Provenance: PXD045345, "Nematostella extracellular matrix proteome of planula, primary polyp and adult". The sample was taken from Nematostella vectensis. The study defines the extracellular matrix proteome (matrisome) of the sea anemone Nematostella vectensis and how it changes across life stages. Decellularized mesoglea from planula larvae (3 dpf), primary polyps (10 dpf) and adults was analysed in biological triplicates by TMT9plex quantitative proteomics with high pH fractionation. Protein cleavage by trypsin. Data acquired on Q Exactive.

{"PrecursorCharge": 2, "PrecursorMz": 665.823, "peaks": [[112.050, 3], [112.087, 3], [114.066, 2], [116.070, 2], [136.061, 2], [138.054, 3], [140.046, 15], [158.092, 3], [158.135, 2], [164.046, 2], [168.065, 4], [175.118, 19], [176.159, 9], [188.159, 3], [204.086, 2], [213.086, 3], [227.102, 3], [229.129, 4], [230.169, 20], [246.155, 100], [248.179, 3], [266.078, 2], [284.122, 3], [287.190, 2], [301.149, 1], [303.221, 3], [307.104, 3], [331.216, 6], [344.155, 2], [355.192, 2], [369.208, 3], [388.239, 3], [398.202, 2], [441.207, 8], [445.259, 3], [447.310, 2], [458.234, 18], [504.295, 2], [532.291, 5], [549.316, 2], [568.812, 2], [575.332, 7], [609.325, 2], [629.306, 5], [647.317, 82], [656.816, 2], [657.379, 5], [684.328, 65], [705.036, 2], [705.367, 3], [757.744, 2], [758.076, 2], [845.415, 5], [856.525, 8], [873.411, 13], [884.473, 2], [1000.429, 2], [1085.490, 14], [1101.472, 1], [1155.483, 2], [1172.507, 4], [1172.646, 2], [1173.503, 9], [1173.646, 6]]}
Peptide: [TMT6plex]-TGGSDPEPDAR
Estimated confidence: confident, 99%
Chemical formula: C51[13C]4H88N15[15N]O22 | Monoisotopic mass: 1329.6364 Da | From protein: Kazal-like domain-containing protein (NEMVEDRAFT_v1g196727, A7RG72) | Position in protein: 89-99 | Taxon: Nematostella vectensis | Measured neutral mass: 1329.631 Da | Residues whose order the peaks leave open: P6-E7, P8-D9
Peak identities:
- 246.155: y(2)
- 647.317: b(5)
- 684.328: y(6)
- 230.169: whole tag
- 175.118: y(1)
- 458.234: y(4)
- 1085.490: b(9)
- 873.411: b(7)
- 441.207: y(4)-NH3
- 331.216: b(1)
- 845.415: a(7)
- 629.306: b(5)-H2O
- 532.291: b(4)
- 229.129: y(2)-NH3
- 158.092: y(1)-NH3
- 445.259: b(3)
- 284.122: internal PDA
- 213.086: internal DP
- 303.221: a(1)
- 388.239: b(2)
- 112.087: imm R-NH3
- 227.102: internal PE
- 1000.429: y(10)
- 344.155: y(3)-NH3
- 656.816: parent-H2O 2+
- 504.295: a(4)